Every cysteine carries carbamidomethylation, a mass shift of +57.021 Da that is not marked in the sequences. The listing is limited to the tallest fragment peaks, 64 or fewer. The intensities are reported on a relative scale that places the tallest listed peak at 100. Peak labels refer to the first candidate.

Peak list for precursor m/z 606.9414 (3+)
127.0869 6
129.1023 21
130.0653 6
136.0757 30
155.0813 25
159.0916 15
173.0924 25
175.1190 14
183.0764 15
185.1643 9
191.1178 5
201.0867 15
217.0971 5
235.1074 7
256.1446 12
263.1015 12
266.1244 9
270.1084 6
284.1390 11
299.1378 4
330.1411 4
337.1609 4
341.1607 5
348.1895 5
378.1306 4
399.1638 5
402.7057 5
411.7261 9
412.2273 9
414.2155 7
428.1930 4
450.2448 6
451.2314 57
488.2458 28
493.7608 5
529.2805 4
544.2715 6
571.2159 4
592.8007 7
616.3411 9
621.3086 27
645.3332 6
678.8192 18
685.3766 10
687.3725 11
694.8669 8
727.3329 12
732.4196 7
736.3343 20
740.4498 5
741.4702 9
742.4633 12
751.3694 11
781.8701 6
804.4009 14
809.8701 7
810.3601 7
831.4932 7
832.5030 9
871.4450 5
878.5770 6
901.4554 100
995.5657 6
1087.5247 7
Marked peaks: y(1) at 175.1190; y(4) at 488.2458; y(5) at 616.3411; y(7) at 804.4009; y(7)++ at 402.7057; y(8) at 901.4554; y(8)++ at 451.2314; y(9) at 1087.5247; y(9)++ at 544.2715; y(10)++ at 592.8007; y(11)++ at 621.3086; y(12)++ at 678.8192; y(13)++ at 736.3343; y(14)++ at 809.8701; b(2) at 201.0867; y(13)-H2O++ at 727.3329; b(2)-H2O at 183.0764; b(3)-H2O at 330.1411; a(2) at 173.0924; int. GP-CO at 127.0869; int. GP at 155.0813; int. FD-CO at 235.1074; int. PW-CO at 256.1446; int. FD at 263.1015; int. DGP at 270.1084; int. PW at 284.1390; int. GPW at 341.1607; int. FDD at 378.1306; int. PGMK at 414.2155; Imm-W at 159.0916
Top candidate: EAFDDGPWPGMKPSER (confidence 0.99)
Mods: none; Formula: C80H115N21O26S; Monoisotopic mass: 1817.8043 Da; Error: -1.1 ppm; Explained intensity: 65%; Bond coverage: 11 of 15; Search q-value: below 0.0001; Protein: Aldehyde dehydrogenase (FRAAL4196, Q0RI34); Location: 53-68; Taxon: Frankia alni

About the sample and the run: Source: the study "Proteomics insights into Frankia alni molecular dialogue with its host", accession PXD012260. Derived from Frankia alni ACN14a. Sample conditions: strain: ACN14a. The protease here was trypsin. Measurements were performed with Q Exactive as the instrument.